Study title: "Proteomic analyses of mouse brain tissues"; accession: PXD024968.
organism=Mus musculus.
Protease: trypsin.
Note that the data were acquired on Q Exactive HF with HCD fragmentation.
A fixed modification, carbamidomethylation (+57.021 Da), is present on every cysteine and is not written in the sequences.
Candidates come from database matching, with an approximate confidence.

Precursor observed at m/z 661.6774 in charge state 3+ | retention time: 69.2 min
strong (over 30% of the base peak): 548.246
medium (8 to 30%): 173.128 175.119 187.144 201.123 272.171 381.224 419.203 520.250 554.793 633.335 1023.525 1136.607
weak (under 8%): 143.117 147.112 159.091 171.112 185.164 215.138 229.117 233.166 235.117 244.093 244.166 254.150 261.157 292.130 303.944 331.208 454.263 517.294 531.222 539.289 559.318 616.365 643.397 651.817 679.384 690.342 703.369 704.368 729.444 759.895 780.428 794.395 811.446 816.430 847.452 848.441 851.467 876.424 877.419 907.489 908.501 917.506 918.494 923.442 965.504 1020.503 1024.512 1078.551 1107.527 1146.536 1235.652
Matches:
#1 SIATVEM[Oxidation]VIDGATGQLPHK - 0.99
Formula: C85H143N23O29S
Theoretical neutral mass: 1982.0143 Da
Matched intensity: 25%
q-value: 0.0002
Protein match: Titin (Ttn, A2ASS6)
Protein's organism: Mus musculus
Residues the ladder does not order: S1-I2, A3-M7, G14-L16, P17-H18
Assignments: 147.11 y1, 381.22 y3, 679.38 y6, 780.43 y7, 851.47 y8, 908.50 y9, 1023.53 y10, 1136.61 y11, 1235.65 y12, 201.12 b2, 254.15 b3-H2O, 454.26 b5-H2O, 173.13 a2, 244.17 a3, 244.09 DGA internal